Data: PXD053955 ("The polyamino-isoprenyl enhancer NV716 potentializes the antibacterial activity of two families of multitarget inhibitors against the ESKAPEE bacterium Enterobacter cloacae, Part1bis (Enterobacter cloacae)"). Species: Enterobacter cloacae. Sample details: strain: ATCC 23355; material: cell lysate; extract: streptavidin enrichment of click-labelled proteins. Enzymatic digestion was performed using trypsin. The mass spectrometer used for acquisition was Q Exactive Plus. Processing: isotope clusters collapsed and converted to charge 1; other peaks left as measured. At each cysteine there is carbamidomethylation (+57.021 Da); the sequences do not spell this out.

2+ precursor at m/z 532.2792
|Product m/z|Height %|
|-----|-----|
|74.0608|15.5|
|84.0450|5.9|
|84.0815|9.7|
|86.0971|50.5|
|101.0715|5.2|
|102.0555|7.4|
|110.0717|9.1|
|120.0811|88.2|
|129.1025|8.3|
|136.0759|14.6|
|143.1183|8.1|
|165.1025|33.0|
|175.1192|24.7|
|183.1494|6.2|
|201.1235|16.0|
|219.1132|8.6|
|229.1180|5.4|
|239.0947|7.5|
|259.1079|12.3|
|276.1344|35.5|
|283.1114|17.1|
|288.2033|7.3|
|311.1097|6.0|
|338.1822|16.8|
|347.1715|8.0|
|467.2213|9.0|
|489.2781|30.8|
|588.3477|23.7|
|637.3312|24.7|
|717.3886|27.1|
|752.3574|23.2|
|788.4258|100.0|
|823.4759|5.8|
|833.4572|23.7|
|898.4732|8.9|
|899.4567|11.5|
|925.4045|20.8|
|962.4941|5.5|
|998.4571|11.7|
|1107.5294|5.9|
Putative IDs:
* FQAEVGGSLR (prob. 0.99)
PTMs: none
Calculated mass: 1062.5458 Da
Intensity explained: 62%
Cleavages seen: 6 of 9
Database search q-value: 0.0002
Precursor neutral mass: 1062.544 Da
Order not fixed by the main ion series: F1-Q2, G6-S8
Peak assignments:
| m/z | ion |
|---|---|
| 175.1192 | y1+ |
| 288.2033 | y2+ |
| 489.2781 | y5+ |
| 588.3477 | y6+ |
| 717.3886 | y7+ |
| 788.4258 | y8+ |
| 276.1344 | b2+ |
| 347.1715 | b3+ |
| 898.4732 | y9-H2O+ |
| 899.4567 | y9-NH3+ |
| 259.1079 | b2-NH3+ |
| 201.1235 | internal SL |
| 229.1180 | internal EV |
| 84.0450 | imm. E-H2O |
| 86.0971 | imm. L/I |
| 101.0715 | imm. Q |
| 102.0555 | imm. E |
| 120.0811 | imm. F |